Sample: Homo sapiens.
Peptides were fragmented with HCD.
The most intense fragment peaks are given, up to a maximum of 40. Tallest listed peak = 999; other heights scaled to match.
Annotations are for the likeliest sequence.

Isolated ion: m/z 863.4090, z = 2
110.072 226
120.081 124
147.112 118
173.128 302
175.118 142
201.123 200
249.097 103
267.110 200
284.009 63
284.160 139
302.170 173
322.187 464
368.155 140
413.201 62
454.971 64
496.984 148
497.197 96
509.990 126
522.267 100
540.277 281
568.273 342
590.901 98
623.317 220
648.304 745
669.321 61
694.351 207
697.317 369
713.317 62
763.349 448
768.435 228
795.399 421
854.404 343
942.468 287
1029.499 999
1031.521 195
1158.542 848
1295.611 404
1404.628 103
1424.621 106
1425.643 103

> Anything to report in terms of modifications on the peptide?
No, none.

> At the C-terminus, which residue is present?
The residue is arginine (R).

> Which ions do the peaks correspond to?
m/z 175.12: y1
m/z 322.19: y2
m/z 522.27: y4
m/z 623.32: y5
m/z 694.35: y6
m/z 795.40: y7
m/z 942.47: y8
m/z 1029.50: y9
m/z 1158.54: y10
m/z 1295.61: y11
m/z 648.30: y11^2+
m/z 763.35: y13^2+
m/z 201.12: b2
m/z 302.17: b3
m/z 568.27: b5
m/z 697.32: b6
m/z 1404.63: b13
m/z 284.16: b3-H2O
m/z 413.20: b4-H2O
m/z 173.13: a2
m/z 540.28: a5
m/z 669.32: a6
m/z 854.40: precursor-H2O^2+
m/z 249.10: int EH-H2O
m/z 267.11: int EH
m/z 368.16: int TEH
m/z 497.20: int TEHE
m/z 110.07: Imm-H
m/z 120.08: Imm-F

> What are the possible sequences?
SITEHESFTATAEFR - 99%

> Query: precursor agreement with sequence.
The computed m/z is 863.4076; the error is therefore +1.7 ppm.